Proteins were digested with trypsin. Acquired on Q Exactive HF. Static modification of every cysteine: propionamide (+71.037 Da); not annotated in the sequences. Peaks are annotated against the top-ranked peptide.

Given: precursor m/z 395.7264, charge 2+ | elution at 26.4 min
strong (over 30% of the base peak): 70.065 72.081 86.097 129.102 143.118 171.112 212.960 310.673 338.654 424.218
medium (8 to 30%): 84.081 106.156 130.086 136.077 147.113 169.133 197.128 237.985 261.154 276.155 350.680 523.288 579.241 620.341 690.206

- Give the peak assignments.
  147.113 (y1 +K), 261.154 (y2 +N), 424.218 (y3 +Y), 523.288 (y4 +V), 620.341 (y5 +P), 310.673 (y5++), 171.112 (b2 +GL), 129.102 (y1-H2O), 130.086 (y1-NH3), 143.118 (a2), 169.133 (int. PV-CO), 197.128 (int. PV), 70.065 (immonium P), 72.081 (immonium V), 84.081 (immonium K-NH3), 86.097 (immonium L/I), 136.077 (immonium Y)

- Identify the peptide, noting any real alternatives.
  GLPVYNK
Chance of being right: 99%

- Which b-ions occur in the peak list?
  b2.

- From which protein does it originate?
  DET1- and DDB1-associated protein 1 (DDA1, Q5E9A9), residues 7 to 13.